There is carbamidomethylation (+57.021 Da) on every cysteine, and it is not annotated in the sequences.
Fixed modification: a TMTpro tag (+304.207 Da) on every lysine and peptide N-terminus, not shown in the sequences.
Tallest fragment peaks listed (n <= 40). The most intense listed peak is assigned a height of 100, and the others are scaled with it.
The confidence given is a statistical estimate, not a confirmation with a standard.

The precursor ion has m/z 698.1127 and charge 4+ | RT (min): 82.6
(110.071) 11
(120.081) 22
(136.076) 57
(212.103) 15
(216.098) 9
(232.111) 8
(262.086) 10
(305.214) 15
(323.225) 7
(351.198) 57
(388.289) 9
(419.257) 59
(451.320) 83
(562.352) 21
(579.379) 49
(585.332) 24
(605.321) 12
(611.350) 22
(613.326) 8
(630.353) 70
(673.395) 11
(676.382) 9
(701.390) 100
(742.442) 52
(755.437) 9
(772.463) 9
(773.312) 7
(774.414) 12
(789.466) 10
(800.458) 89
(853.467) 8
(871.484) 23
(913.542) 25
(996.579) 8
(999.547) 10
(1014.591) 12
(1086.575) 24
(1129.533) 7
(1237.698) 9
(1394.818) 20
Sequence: NPNAVLTCVDDSLSQEYQK, confident, 99%
PTMs: only the fixed ones
Chemical formula: C107[13C]14H195N27[15N]4O41S
Monoisotopic mass: 2788.4199 Da
Precursor error: +0.7 ppm
Share of listed intensity explained: 75%
Backbone bonds with an ion: 12 of 18
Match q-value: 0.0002
Neutral mass: 2788.422 Da
Order not shown by the fragments: P2-N3, C8-L13
Identified fragments:
(110.071) 11 = unknown
(120.081) 22 = unknown
(136.076) 57 = imm Y
(212.103) 15 = internal PN
(216.098) 9 = internal SQ
(232.111) 8 = unknown
(262.086) 10 = internal TC
(305.214) 15 = tag ion
(323.225) 7 = unknown
(351.198) 57 = unknown
(388.289) 9 = unknown
(419.257) 59 = b1
(451.320) 83 = y1
(562.352) 21 = y2-NH3
(579.379) 49 = y2
(585.332) 24 = unknown
(605.321) 12 = unknown
(611.350) 22 = unknown
(613.326) 8 = b3-NH3
(630.353) 70 = b3
(673.395) 11 = a4
(676.382) 9 = unknown
(701.390) 100 = b4
(742.442) 52 = y3
(755.437) 9 = unknown
(772.463) 9 = a5
(773.312) 7 = unknown
(774.414) 12 = unknown
(789.466) 10 = unknown
(800.458) 89 = b5
(853.467) 8 = y4-H2O
(871.484) 23 = y4
(913.542) 25 = b6
(996.579) 8 = b7-H2O
(999.547) 10 = y5
(1014.591) 12 = b7
(1086.575) 24 = y6
(1129.533) 7 = unknown
(1237.698) 9 = unknown
(1394.818) 20 = unknown

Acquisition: Species: Rattus norvegicus. Sample details: material: hippocampus; time: aged (70 weeks old at start); tmt mix: ethanol gavage and water gavage rats; fraction: 21. The protease here was trypsin. Instrument | Q Exactive HF.